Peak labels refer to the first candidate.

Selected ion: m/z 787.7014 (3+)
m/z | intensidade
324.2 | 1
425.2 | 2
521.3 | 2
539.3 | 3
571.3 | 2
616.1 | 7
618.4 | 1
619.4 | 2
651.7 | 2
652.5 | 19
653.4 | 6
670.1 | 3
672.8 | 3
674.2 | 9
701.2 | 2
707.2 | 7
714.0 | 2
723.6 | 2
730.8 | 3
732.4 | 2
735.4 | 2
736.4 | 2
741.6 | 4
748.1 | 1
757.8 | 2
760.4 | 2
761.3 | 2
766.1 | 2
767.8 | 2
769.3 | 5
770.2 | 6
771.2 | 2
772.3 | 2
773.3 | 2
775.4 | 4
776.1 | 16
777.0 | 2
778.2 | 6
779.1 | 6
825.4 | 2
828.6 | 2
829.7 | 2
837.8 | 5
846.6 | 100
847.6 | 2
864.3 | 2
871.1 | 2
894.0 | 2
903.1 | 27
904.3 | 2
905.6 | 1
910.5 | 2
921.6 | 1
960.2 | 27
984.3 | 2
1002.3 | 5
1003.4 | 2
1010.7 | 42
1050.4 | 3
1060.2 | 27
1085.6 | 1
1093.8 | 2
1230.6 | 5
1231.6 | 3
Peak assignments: 735.4 y6, 864.3 y7, 1050.4 y9, 672.8 y11^2, 741.6 y12^2, 846.6 y14^2, 903.1 y15^2, 960.2 y16^2, 1010.7 y17^2, 674.2 y17^3, 1060.2 y18^2, 425.2 b4-18, 539.3 b5-18, 652.5 b6-18
Peptide matches:
1. EIVTNIPLHFM[Oxidation]GEEDNEAMR - 0.99
Modified residues: oxidation on M11; Calculated mass: 2360.0777 Da; Explained intensity: 64%; Backbone bonds with an ion: 10 of 19; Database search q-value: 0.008; Precursor neutral mass: 2360.082 Da; Order not shown by the fragments: E1-I2, P7-L8, F10-M11, G12-E13, D15-R20

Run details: The study covers Bathymodiolus thermophilus and Bathymodiolus azoricus. Experimental condition: material: gill tissue. The enzyme used for digestion was trypsin. Low-resolution MS/MS; allow 0.5 m/z on fragment masses.